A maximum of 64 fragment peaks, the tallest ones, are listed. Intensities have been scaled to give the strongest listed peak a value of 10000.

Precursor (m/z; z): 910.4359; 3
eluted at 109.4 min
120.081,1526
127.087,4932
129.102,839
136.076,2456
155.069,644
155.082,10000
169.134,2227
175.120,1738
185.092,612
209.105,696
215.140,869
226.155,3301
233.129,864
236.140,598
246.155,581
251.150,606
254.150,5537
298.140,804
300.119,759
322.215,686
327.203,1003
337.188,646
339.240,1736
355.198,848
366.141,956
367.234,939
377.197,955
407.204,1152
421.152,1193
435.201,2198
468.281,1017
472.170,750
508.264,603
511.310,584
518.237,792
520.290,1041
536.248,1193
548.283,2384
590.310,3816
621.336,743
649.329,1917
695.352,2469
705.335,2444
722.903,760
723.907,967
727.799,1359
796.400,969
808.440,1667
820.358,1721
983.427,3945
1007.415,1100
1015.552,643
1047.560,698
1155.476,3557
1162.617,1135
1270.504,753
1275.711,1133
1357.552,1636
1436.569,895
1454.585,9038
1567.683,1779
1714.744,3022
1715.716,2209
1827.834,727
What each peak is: 175.12 y1 +R | 246.16 y2 +A | 377.20 y3 +M | 590.31 y5 +NV | 705.34 y6 +D | 820.36 y7 +D | 983.43 y8 +Y | 1155.48 y10 +GD | 1270.50 y11 +D | 1357.55 y12 +S | 1454.59 y13 +P | 727.80 y13²⁺ | 1567.68 y14 +L | 1714.74 y15 +F | 1827.83 y16 +I | 155.08 b2 +GP | 254.15 b3 +V | 367.23 b4 +L | 468.28 b5 +T | 1015.55 b10 | 1162.62 b11 +F | 1275.71 b12 +L | 1436.57 y13-H2O | 236.14 b3-H2O | 127.09 a2 | 226.16 a3 | 339.24 a4 | 185.09 int. PS | 209.11 int. AH | 215.14 int. LT | 251.15 int. HI | 298.14 int. PEA | 300.12 int. PSD | 435.20 int. PEAH | 472.17 int. PSDGD | 548.28 int. PEAHI | 695.35 int. PEAHIF | 120.08 immonium F | 136.08 immonium Y
Proposed sequence: GPVLTPEAHIFLPSDGDYDDNVMAR (99%)
Modified residues: none
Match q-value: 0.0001
Neutral mass: 2728.286 Da
Order taken from the database: G1-P2, P6-H9, G16-D17, N21-V22

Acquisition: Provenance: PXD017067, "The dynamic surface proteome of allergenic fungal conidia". The proteins underwent trypsin digestion. Note that the instrument was Q Exactive.